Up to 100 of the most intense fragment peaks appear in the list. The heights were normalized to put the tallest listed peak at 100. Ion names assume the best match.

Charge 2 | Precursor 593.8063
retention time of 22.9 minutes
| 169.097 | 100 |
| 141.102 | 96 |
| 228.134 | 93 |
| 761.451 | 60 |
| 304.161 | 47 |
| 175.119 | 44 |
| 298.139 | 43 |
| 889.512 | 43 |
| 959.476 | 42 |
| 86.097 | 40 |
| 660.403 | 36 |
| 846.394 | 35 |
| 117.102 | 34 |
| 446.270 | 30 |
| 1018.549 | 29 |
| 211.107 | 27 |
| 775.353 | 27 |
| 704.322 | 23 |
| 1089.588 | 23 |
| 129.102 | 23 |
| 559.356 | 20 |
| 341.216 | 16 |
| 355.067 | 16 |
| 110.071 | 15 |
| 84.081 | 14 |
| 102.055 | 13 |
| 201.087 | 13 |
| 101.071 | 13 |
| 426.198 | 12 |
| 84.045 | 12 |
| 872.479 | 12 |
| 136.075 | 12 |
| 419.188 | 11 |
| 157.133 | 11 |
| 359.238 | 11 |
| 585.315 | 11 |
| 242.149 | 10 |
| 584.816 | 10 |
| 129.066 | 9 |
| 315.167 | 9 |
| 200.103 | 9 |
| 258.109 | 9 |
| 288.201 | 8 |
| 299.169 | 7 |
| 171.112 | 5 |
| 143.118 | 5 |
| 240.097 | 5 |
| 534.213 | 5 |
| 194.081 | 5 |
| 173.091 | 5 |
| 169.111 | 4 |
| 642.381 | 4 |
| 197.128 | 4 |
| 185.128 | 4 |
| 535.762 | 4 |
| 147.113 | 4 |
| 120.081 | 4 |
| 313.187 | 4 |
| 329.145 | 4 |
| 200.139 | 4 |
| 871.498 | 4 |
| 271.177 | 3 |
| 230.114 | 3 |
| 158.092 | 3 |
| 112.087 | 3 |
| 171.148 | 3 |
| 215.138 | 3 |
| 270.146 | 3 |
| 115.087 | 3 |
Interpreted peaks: b2 228.134, y2 304.161, y1 175.119, y9 959.476, imm(L/I) 86.097, y8 846.394, b2-NH3 211.107, y7 775.353, y6 704.322, b3 341.216, imm(E) 102.055, imm(Q) 101.071, imm(E-H2O) 84.045, y3 419.188, int AGI 242.149, int AAG 200.103, y4 534.213, y10-NH3^2 535.762, int QLA 313.187, a2 200.139, y1-NH3 158.092, imm(R-NH3) 112.087
Candidates, best first: {"VQLAAGIDDER": "99%"}
Molecular formula: C49H83N15O19
Precursor mass error: -0.8 ppm
Share of listed intensity explained: 38%
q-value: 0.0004
Observed mass: 1185.598 Da

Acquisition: Digestion: trypsin. The spectra were recorded on Q Exactive.